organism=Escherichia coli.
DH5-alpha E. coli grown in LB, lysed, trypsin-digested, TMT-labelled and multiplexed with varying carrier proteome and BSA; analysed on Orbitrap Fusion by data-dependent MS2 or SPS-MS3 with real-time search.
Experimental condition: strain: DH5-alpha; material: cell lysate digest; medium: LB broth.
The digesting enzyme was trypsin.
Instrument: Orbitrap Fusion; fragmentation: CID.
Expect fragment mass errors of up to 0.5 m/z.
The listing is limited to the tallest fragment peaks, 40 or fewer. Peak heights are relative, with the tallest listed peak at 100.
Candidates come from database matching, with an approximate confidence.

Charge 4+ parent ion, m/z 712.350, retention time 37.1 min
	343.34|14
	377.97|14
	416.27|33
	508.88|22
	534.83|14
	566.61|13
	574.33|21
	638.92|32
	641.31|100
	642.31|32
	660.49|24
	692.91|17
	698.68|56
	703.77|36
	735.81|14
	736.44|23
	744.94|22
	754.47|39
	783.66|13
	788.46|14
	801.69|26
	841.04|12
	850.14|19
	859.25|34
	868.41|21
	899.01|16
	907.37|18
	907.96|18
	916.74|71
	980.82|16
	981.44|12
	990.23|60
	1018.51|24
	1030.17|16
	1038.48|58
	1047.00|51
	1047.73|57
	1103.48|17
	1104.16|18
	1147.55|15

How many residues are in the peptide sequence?
22 amino acid residues.

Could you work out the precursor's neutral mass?
Mass (neutral) 2845.371 Da, computed as (m/z − 1.00728) × 4.

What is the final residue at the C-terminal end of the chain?
The residue is arginine (R).

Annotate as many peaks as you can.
{"y5²⁺": 343.34, "y8²⁺ +TDD": 508.88, "y13²⁺": 801.69, "y13³⁺": 534.83, "y14²⁺ +D": 859.25, "y15²⁺ +D": 916.74, "y16²⁺ +F": 990.23, "y16³⁺": 660.49, "y17²⁺ +N": 1047.00, "y17³⁺": 698.68, "y18²⁺ +I": 1103.48, "b2 +(tmt)-GE": 416.27, "b4 +PQ": 641.31, "b5 +I": 754.47, "b6 +N": 868.41, "b4 iso1": 642.31}

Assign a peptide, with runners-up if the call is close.
(tmt)-GEPQINFDDIELDDTDDRRPTR, probability 99%

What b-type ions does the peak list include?
b2, b4, b5 and b6.